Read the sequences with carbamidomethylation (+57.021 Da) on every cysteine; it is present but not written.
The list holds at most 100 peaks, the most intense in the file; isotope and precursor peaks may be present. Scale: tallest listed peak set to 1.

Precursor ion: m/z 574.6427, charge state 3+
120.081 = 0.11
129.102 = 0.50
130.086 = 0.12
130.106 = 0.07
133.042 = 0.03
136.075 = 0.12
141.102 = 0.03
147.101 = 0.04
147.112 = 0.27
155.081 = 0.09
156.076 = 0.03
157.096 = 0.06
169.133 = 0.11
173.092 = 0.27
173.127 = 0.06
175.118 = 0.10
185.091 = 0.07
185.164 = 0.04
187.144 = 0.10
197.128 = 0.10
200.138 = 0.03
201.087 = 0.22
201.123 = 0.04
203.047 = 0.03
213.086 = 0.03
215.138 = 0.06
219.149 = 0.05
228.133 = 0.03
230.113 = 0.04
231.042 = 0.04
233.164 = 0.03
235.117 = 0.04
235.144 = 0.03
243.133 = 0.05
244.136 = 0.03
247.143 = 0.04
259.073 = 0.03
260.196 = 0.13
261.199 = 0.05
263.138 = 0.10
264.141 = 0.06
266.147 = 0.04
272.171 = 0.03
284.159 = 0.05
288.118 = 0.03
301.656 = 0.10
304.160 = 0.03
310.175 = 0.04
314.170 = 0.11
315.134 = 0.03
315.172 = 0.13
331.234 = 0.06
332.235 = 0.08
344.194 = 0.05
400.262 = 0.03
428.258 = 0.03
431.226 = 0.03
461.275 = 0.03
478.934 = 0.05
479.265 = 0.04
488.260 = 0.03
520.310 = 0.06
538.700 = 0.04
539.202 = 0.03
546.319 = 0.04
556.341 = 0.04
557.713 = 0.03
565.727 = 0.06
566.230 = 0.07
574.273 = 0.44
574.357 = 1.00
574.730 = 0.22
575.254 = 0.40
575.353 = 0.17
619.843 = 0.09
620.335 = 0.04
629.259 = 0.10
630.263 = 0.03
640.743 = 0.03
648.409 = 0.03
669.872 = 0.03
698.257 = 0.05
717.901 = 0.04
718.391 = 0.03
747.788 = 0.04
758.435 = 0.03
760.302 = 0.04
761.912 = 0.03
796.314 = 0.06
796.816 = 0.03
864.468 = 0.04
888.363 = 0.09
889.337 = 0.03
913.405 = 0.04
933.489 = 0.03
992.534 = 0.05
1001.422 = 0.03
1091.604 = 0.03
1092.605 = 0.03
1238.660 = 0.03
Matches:
1. AESPVFVQTDKPIYK (99%)
Molecular formula: C80H124N18O24 | Calculated monoisotopic mass: 1720.9036 Da | Error: +1.6 ppm | Neutral mass: 1720.906 Da
Explained peaks: 147.112: y1, 310.175: y2, 520.310: y4, 648.409: y5, 864.468: y7, 992.534: y8, 1091.604: y9, 1238.660: y10, 619.843: y10++, 717.901: y12++, 478.934: y12+++, 201.087: b2, 288.118: b3, 129.102: y1-H2O, 130.086: y1-NH3, 488.260: y8-NH3++, 173.092: a2, 266.147: internal SPV-H2O, 284.159: internal SPV, 344.194: internal PVF, 431.226: internal SPVF, 120.081: imm. F, 136.075: imm. Y, 130.106: y1-H2O isotope, 479.265: y12+++ isotope, 1092.605: y9 isotope

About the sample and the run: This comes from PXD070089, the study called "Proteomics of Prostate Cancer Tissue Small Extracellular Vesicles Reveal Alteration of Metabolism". The sample originates from Mus musculus. The study compares the proteome of small extracellular vesicles isolated from orthotopic prostate tumours in nude mice with those from normal prostate tissue, to find metabolic changes linked to prostate cancer. Tumours came from implanted luciferase-labelled prostate cancer cells, and tissues were harvested after four weeks. The sample: material: prostate tissue small extracellular vesicles; extract: ultracentrifugation with iodixanol density cushion. Enzyme: trypsin. Instrument and fragmentation method: Q Exactive HF, HCD.